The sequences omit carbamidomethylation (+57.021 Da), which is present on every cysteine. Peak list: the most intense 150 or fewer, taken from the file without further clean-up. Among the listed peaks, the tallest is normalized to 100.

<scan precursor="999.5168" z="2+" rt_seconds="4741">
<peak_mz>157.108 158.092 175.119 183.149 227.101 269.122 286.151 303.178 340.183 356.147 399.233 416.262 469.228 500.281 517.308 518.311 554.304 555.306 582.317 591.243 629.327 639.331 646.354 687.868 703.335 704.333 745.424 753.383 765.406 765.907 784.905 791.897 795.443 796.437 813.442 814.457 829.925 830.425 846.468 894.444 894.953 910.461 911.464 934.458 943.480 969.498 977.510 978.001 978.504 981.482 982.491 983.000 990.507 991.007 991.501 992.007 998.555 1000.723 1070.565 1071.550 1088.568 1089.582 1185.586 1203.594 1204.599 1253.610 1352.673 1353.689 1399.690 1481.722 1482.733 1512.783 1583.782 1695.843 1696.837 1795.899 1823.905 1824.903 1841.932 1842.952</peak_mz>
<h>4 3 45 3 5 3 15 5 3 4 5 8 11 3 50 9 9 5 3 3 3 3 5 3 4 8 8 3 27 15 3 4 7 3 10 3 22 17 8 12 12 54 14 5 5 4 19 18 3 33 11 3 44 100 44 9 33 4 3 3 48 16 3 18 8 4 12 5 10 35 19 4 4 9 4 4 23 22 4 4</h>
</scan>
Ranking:
- LPEELGRDQNTVETLQR | 99%
Intensity explained: 79% | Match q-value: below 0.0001 | Precursor neutral mass: 1997.019 Da | Order not fixed by the main ion series: L1-P2, Q9-N10
Annotated peaks: 157.108 = y1-H2O, 158.092 = y1-NH3, 175.119 = y1, 183.149 = a2, 227.101 = internal PE, 286.151 = y2-NH3, 303.178 = y2, 340.183 = b3, 356.147 = internal PEE, 399.233 = y3-NH3, 416.262 = y3, 469.228 = b4, 500.281 = y4-NH3, 517.308 = y4, 518.311 = y4 isotope, 582.317 = b5, 629.327 = y5-NH3, 639.331 = b6, 646.354 = y5, 745.424 = y6, 765.406 = y13^2+, 765.907 = y13^2+ isotope, 791.897 = b14^2+, 795.443 = b7, 829.925 = y14^2+, 830.425 = y14^2+ isotope, 846.468 = y7, 894.444 = y15^2+, 894.953 = y15^2+ isotope, 910.461 = b8, 911.464 = b8 isotope, 934.458 = y16-NH3^2+, 943.480 = y8-NH3, 990.507 = precursor-H2O^2+, 991.007 = precursor-NH3^2+, 991.501 = precursor-NH3^2+ isotope, 992.007 = precursor-NH3^2+ 2nd isotope, 1070.565 = y9-H2O, 1071.550 = y9-NH3, 1088.568 = y9, 1185.586 = y10-H2O, 1203.594 = y10, 1204.599 = y10 isotope, 1253.610 = b11, 1352.673 = b12, 1399.690 = y12-NH3, 1481.722 = b13, 1482.733 = b13 isotope, 1512.783 = y13-NH3, 1695.843 = b15, 1696.837 = b15 isotope, 1823.905 = b16, 1824.903 = b16 isotope

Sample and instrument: Sample source (organism): Mus musculus. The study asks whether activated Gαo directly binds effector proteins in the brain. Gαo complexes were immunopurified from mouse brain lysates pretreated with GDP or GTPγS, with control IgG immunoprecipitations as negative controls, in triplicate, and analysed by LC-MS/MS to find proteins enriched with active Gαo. Conditions of this sample: material: whole brain lysate immunoprecipitate; treatment: control IgG IP; extract: gel plug in-gel tryptic digest. Protease used: trypsin. MS instrument: Q Exactive Plus.